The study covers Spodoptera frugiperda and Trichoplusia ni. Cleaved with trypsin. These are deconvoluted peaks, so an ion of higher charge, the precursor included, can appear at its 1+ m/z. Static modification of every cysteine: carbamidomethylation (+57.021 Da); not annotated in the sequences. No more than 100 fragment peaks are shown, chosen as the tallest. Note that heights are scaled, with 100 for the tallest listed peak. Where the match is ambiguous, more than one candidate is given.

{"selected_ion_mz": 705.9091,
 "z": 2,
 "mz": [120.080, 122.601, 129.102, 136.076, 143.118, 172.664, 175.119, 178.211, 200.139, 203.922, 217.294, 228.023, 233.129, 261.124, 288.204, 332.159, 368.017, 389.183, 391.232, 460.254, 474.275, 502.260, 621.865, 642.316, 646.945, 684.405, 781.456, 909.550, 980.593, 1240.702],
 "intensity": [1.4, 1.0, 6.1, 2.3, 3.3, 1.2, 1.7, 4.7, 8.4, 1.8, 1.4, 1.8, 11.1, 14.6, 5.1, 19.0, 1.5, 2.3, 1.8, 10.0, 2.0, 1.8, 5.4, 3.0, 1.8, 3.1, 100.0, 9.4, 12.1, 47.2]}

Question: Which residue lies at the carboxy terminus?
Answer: Arginine (R)

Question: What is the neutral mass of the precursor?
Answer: Neutral mass = 2 × (m/z − 1.00728) = 1409.804 Da.

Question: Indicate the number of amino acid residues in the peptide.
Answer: Residue count: 13.

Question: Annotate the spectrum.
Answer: 175.119 [y1 +R]; 288.204 [y2 +L]; 684.405 [y6]; 781.456 [y7 +P]; 391.232 [y7++]; 909.550 [y8 +K]; 980.593 [y9 +A]; 1240.702 [y11 +PY]; 502.260 [b5]; 143.118 [a2]; 474.275 [a5]; 200.139 [int. AK]; 233.129 [int. PY-CO]; 261.124 [int. PY]; 332.159 [int. PYA]; 460.254 [int. PYAK]; 136.076 [immonium Y]

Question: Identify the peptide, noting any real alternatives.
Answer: GIPYAKPPLGELR (prob. 95%)

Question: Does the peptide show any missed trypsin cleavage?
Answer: It has none.

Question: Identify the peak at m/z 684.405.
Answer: At m/z 684.405 the ion is y6, which denotes the last 6 residues (PLGELR), charge 1+.

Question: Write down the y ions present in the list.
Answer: y1, y2, y6, y7, y8, y9 and y11.

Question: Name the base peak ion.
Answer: The peak at m/z 781.456 is assigned to y7, which represents the last 7 residues (PPLGELR), charge 1+.